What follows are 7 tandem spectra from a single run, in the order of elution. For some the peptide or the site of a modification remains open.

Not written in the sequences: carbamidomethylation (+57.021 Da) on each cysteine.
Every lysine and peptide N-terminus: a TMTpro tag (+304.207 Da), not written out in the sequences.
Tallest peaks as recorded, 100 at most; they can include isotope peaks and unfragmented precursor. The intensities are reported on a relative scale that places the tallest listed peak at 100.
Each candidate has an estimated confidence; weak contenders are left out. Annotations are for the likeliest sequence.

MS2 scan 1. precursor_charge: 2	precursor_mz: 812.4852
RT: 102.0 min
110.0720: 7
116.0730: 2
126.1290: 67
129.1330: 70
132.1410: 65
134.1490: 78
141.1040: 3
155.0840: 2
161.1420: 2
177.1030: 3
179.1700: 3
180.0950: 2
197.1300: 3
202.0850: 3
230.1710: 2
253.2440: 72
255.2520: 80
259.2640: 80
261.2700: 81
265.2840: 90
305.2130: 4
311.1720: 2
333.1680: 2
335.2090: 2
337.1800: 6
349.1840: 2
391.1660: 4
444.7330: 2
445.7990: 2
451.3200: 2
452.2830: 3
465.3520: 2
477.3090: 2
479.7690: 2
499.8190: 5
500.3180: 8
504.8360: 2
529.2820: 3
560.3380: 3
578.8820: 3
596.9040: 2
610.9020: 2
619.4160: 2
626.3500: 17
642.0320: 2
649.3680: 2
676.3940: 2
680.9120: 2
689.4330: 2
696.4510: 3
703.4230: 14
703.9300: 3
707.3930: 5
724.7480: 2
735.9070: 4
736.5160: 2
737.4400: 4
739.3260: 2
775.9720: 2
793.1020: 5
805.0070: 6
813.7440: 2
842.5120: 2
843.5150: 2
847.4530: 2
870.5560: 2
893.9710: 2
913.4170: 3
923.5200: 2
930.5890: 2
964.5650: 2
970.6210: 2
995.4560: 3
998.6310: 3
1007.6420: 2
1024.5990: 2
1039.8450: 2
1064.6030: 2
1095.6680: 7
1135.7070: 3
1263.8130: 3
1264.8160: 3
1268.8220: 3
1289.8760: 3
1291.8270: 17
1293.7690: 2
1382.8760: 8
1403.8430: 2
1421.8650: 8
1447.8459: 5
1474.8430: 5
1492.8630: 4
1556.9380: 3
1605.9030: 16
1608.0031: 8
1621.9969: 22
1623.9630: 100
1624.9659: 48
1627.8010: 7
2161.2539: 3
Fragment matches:
- y6, 626.3500
- b1, 452.2830
- b3, 998.6310
- b4, 1095.6680
- b6, 1291.8270
- b7^2, 703.4230
- b8, 1492.8630
- b8-H2O, 1474.8430
- a3, 970.6210
- a6, 1263.8130
- p, 1623.9630
- intact tag, 305.2130
- tag reporter, 126.1290
- tag reporter, 129.1330
- tag reporter, 132.1410
- tag reporter, 134.1490
- b7^2 13C, 703.9300
- a6 13C, 1264.8160
- p 13C, 1624.9659
Candidates: {"FKNPPVNSL": 0.45}

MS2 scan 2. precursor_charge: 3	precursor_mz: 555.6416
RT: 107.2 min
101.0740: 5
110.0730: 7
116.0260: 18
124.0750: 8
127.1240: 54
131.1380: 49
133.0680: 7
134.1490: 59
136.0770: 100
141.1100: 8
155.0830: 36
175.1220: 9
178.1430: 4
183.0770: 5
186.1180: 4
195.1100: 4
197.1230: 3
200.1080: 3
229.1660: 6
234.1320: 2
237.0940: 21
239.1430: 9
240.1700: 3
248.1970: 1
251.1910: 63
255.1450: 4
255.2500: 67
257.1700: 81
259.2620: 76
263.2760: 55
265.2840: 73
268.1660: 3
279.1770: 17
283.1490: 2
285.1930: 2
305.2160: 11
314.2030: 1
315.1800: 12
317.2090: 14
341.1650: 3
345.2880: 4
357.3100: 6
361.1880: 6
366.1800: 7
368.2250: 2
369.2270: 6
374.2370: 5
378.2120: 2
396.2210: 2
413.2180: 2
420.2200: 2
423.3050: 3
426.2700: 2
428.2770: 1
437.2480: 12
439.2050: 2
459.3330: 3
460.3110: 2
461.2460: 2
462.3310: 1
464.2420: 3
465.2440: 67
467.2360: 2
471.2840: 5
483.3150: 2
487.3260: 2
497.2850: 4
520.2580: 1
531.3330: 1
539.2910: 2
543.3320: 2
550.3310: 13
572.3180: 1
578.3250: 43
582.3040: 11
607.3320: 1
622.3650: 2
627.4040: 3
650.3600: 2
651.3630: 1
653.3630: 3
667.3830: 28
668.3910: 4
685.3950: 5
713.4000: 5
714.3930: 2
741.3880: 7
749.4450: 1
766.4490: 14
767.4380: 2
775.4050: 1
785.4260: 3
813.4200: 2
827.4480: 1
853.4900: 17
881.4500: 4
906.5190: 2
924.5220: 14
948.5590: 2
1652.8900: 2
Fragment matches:
- y1, 175.1220
- y6, 667.3830
- y7, 766.4490
- y8, 853.4900
- y9, 924.5220
- b1, 465.2440
- b2, 578.3250
- b3, 741.3880
- y2-NH3, 255.1450
- y6-NH3, 650.3600
- y9-H2O, 906.5190
- b5-H2O, 881.4500
- a1, 437.2480
- a2, 550.3310
- a3, 713.4000
- internal LT(-h2o)A, 268.1660
- internal LT(-h2o)AQ, 396.2210
- Imm-Y, 136.0770
- tag reporter, 127.1240
- tag reporter, 131.1380
- tag reporter, 134.1490
- y6-NH3 13C, 651.3630
- y6 13C, 668.3910
Candidates: {"CLYASVLT(-h2o)AQPR": 0.70, "CLYAS(-h2o)VLTAQPR": 0.10}

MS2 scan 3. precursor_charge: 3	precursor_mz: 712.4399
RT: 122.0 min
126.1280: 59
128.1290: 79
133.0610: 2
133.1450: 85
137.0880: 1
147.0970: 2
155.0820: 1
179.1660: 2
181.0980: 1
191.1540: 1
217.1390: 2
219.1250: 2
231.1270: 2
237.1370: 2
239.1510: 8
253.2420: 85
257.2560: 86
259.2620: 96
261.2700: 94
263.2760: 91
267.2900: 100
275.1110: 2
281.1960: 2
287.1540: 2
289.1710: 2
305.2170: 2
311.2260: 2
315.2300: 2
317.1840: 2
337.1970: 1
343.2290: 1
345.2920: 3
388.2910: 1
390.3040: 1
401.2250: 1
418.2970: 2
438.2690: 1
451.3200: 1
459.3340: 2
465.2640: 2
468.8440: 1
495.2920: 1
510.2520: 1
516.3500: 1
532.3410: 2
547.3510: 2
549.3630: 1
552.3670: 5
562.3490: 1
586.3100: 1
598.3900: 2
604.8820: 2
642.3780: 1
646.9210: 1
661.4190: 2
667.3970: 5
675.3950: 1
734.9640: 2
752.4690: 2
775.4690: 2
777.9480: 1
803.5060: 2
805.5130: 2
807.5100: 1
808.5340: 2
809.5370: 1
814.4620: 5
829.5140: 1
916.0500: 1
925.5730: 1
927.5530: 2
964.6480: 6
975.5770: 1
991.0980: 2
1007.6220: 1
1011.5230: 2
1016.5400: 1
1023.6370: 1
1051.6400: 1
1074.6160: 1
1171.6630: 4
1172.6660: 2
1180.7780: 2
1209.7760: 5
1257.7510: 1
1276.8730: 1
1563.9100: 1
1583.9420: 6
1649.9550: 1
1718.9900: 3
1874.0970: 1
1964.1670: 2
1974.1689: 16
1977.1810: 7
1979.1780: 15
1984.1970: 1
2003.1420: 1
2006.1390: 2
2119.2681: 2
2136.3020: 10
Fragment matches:
- y1, 451.3200
- y2, 552.3670
- y3, 667.3970
- y4, 814.4620
- y5, 927.5530
- y6, 1074.6160
- y7, 1171.6630
- b1, 418.2970
- b2, 532.3410
- b3, 964.6480
- b5^2, 604.8820
- b6^2, 661.4190
- b7^2, 734.9640
- b8, 1583.9420
- a1, 390.3040
- tag reporter, 126.1280
- tag reporter, 128.1290
- tag reporter, 133.1450
- y7 13C, 1172.6660
Candidates: {"LNKPFLFDTK": 0.90}

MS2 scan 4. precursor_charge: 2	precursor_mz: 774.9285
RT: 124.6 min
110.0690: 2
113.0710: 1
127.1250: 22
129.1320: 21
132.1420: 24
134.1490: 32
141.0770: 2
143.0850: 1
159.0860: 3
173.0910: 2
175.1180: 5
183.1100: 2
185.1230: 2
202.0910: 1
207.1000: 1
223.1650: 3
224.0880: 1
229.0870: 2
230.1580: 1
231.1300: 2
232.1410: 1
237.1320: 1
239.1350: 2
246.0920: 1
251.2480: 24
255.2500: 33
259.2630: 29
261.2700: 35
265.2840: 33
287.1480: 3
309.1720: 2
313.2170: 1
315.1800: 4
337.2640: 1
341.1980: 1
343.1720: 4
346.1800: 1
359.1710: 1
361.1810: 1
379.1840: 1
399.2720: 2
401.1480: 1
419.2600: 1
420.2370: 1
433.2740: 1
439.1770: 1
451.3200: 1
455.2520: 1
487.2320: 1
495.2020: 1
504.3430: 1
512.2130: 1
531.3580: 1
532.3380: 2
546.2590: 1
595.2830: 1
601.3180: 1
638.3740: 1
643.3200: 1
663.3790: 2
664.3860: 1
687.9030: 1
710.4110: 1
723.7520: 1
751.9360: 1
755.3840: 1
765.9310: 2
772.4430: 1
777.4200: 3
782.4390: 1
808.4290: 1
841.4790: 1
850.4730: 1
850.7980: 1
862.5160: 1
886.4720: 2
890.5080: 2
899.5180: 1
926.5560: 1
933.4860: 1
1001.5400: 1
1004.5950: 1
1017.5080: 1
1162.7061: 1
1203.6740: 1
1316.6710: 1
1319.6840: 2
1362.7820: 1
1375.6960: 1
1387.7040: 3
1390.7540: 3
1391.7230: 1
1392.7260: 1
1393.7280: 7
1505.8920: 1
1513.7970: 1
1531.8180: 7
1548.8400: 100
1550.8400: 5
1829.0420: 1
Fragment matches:
- y1, 175.1180
- y2, 232.1410
- y3, 346.1800
- y5, 546.2590
- y8, 886.4720
- y9, 1017.5080
- b1, 419.2600
- b2, 532.3380
- b3, 663.3790
- b4, 777.4200
- b5, 890.5080
- b8, 1203.6740
- a2, 504.3430
- a5, 862.5160
- p, 1548.8400
- tag reporter, 127.1250
- tag reporter, 129.1320
- tag reporter, 132.1420
- tag reporter, 134.1490
- b3 13C, 664.3860
Candidates: {"NLMNLLAENGR": 0.75}

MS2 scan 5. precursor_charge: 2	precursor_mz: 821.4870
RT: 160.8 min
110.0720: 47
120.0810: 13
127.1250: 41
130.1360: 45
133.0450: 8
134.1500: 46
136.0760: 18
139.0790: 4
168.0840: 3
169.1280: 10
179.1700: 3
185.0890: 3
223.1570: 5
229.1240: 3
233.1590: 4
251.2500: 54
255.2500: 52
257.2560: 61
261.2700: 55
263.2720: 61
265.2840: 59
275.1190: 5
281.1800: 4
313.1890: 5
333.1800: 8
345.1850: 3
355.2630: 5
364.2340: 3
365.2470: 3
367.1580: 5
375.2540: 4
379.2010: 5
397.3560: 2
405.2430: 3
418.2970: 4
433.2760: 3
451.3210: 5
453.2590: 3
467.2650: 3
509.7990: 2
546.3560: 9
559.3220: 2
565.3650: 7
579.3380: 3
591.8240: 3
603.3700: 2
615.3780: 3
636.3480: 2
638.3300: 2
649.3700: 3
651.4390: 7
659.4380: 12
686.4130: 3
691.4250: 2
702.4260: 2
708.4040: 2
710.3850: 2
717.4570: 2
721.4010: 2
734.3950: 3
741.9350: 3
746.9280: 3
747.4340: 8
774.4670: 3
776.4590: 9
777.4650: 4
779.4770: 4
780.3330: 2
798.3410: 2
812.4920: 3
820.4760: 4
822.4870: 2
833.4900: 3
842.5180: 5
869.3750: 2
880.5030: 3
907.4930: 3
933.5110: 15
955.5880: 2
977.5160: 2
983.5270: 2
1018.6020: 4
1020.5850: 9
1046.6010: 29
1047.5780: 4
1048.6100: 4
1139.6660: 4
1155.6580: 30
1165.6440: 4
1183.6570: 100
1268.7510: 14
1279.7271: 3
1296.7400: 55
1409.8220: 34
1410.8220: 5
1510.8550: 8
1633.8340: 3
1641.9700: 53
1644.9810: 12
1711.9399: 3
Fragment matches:
- y8, 983.5270
- b1, 433.2760
- b2, 546.3560
- b3, 659.4380
- b5, 933.5110
- b6, 1046.6010
- b7, 1183.6570
- b8, 1296.7400
- b9, 1409.8220
- b10, 1510.8550
- b7-H2O, 1165.6440
- b8-NH3, 1279.7271
- b10-H2O^2, 746.9280
- b10-NH3^2, 747.4340
- a6, 1018.6020
- a7, 1155.6580
- a8, 1268.7510
- p-H2O^2, 812.4920
- p, 1641.9700
- internal LHI, 364.2340
- Imm-H, 110.0720
- tag reporter, 127.1250
- tag reporter, 130.1360
- tag reporter, 134.1500
- b9 13C, 1410.8220
Candidates: {"QLLNCLHIITL": 0.99}

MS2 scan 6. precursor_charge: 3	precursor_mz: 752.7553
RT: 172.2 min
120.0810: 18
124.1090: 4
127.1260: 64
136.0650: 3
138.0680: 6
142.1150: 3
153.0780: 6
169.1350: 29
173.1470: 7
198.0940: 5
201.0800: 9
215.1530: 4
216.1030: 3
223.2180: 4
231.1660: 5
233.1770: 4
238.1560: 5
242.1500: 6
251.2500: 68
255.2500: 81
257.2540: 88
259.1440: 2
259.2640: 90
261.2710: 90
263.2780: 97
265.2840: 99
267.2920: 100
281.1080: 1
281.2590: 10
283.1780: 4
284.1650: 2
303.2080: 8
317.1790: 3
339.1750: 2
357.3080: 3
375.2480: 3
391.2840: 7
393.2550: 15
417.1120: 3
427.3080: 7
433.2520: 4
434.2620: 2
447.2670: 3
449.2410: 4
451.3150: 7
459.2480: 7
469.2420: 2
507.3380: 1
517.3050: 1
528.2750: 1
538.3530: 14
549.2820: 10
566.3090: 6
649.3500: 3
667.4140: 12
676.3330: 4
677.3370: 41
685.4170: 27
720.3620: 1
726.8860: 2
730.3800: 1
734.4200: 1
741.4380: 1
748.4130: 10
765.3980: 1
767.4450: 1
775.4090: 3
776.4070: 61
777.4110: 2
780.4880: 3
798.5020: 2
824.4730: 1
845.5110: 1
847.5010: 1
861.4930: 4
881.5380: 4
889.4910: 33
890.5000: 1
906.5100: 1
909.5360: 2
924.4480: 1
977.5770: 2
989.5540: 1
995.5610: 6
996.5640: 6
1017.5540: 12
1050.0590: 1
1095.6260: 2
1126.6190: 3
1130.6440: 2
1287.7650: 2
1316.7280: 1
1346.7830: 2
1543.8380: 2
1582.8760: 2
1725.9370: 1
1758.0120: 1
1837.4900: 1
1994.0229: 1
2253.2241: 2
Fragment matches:
- y1, 451.3150
- y2, 538.3530
- y3, 685.4170
- y4, 798.5020
- y5, 881.5380
- y7, 1126.6190
- b2, 549.2820
- b3, 677.3370
- b4, 776.4070
- b5, 889.4910
- b6, 1017.5540
- y4-H2O, 780.4880
- y6-H2O, 977.5770
- a3, 649.3500
- a4, 748.4130
- a5, 861.4930
- a6, 989.5540
- Imm-F, 120.0810
- tag reporter, 127.1260
- b4 13C, 777.4110
- b5 13C, 890.5000
Candidates: {"EDQVIQLMNT(-h2o)IFSK": 0.90}

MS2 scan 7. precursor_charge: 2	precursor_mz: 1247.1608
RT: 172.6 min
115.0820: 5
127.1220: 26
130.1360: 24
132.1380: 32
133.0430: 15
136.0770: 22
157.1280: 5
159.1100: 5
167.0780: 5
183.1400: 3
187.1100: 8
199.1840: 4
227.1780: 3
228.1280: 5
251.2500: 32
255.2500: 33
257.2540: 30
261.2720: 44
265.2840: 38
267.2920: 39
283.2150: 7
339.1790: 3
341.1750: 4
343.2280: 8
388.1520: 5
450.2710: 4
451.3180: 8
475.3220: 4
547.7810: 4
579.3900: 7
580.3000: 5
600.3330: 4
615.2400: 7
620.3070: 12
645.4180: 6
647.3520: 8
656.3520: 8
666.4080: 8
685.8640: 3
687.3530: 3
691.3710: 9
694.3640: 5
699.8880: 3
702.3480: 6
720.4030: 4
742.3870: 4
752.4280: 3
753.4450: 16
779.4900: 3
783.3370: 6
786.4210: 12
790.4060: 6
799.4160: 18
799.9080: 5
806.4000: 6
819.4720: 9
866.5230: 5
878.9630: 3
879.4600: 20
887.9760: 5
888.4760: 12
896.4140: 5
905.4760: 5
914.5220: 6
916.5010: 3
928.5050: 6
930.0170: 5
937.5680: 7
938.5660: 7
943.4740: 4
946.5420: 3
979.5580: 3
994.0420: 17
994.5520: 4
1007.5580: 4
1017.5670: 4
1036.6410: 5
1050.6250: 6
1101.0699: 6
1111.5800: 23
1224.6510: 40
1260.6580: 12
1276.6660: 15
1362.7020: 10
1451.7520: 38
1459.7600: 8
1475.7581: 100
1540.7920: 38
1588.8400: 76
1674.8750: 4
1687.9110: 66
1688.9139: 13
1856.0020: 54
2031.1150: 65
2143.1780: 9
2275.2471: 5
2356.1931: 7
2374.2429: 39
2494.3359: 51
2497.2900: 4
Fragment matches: none made
Candidates: not identified

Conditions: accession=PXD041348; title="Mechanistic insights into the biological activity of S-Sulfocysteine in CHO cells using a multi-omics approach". The material is from Cricetulus griseus. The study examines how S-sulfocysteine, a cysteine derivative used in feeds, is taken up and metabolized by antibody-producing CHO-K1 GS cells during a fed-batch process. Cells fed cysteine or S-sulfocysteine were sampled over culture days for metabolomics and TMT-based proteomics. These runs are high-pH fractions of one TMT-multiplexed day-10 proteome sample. Conditions of this sample: run type: fraction series; strain: CHO-K1 GS; material: cells; extract: tryptic peptides, high pH reversed-phase fraction; fraction: fraction 4. Protease: trypsin. Measurements were performed with timsTOF Pro as the instrument.